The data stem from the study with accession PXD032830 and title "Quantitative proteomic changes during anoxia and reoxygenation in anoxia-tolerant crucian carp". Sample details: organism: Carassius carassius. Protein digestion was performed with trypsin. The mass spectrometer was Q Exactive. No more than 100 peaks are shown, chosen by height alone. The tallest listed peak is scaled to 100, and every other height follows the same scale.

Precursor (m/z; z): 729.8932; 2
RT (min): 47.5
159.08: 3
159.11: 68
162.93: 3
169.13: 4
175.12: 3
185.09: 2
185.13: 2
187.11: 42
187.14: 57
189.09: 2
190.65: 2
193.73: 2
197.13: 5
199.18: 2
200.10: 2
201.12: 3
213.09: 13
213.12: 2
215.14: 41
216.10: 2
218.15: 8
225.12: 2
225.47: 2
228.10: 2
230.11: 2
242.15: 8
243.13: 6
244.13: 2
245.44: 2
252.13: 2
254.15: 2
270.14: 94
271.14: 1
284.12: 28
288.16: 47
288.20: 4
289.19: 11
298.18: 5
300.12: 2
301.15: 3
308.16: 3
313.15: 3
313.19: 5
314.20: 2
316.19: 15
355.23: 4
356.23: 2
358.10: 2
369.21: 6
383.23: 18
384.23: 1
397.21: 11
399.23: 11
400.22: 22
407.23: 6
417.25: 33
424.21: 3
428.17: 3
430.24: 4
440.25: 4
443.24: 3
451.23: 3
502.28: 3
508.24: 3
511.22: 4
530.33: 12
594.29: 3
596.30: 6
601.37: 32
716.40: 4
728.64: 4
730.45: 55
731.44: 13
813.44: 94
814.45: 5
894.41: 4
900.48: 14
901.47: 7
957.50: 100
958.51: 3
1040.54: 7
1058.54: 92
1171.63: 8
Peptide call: SVTLTGSPDAIQAAK
How sure: almost certain
Elemental formula: C62H107N17O23
Error: -0.5 ppm
Share of listed intensity explained: 83%
Backbone bonds with an ion: 12 of 14
Precursor neutral mass: 1457.772 Da
Stretches of unproven order: S1-V2, A14-K15
Explained peaks: 159.08 is internal-TG; 159.11 is a2+; 185.09 is internal-SP; 185.13 is internal-AI; 187.11 is b2+; 187.14 is internal-TL-CO; 197.13 is internal-TL-H2O; 200.10 is internal-QA; 201.12 is y2-NH3+; 213.09 is internal-PD; 215.14 is internal-TL; 218.15 is y2+; 242.15 is internal-IQ; 270.14 is b3-H2O+; 284.12 is internal-PDA; 288.16 is b3+; 289.19 is y3+; 298.18 is internal-TLT-H2O; 300.12 is internal-SPD; 313.19 is internal-AIQ; 316.19 is internal-TLT; 383.23 is b4-H2O+; 384.23 is b4-H2O+ 13C; 397.21 is internal-PDAI; 399.23 is y4-H2O+; 400.22 is y4-NH3+; 407.23 is y8++; 417.25 is y4+; 502.28 is b5+; 530.33 is y5+; 596.30 is internal-PDAIQA; 601.37 is y6+; 716.40 is y7+; 813.44 is y8+; 814.45 is y8+ 13C; 900.48 is y9+; 957.50 is y10+; 958.51 is y10+ 13C; 1040.54 is y11-H2O+; 1058.54 is y11+; 1171.63 is y12+